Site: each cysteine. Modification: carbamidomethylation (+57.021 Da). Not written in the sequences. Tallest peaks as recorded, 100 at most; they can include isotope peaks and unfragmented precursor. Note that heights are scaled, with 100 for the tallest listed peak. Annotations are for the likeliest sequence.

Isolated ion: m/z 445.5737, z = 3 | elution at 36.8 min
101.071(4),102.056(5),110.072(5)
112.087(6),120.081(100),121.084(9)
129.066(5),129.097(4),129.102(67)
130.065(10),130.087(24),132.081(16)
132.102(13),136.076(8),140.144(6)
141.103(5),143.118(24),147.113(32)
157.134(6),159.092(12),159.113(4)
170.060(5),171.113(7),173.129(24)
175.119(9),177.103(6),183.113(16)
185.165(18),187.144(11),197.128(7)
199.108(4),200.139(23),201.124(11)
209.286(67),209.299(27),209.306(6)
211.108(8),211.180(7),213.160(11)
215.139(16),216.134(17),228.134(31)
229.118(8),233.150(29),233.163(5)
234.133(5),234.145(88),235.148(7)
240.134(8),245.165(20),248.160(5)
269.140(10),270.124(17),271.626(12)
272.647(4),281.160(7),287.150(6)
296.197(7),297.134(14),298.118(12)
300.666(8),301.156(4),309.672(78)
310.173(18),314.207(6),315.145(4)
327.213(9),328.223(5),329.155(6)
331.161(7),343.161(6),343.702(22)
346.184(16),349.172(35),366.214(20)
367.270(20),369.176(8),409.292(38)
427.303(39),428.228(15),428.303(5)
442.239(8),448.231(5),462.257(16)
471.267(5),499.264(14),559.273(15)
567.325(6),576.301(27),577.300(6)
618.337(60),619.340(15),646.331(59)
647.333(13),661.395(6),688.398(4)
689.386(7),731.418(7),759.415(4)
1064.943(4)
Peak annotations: y(1) +K 147.11 | y(2) +S 234.15 | y(3) +D 349.17 | y(4) +L 462.26 | y(5) +N 576.30 | y(6) +L 689.39 | b(2) +GI 171.11 | b(3) +R 327.21 | b(4) +D 442.24 | b(5) +G 499.26 | b(6) +F 646.33 | b(7) +L 759.42 | y(1)-H2O 129.10 | y(1)-NH3 130.09 | y(2)-H2O 216.13 | y(3)-H2O 331.16 | y(5)-NH3 559.27 | b(8)-H2O 2+ 428.23 | a(2) 143.12 | a(5) 471.27 | a(6) 618.34 | a(7) 731.42 | internal RDG 329.16 | internal NLD 343.16 | imm(R-NH3) 112.09 | imm(F) 120.08 | imm(F) iso1 121.08 | y(2) iso1 235.15 | y(5) iso1 577.30 | a(6) iso1 619.34 | b(6) iso1 647.33
Best match: GIRDGFLNLDSK, 0.99
Explained intensity: 44%
Cleavages seen: 10 of 11
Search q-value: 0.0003
Neutral mass: 1333.699 Da
Stretches of unproven order: G1-I2

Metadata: Derived from Macrostomum lignano. Recorded for this sample: strain: DV1. The peptides result from digestion with trypsin. Acquired on Q Exactive with HCD.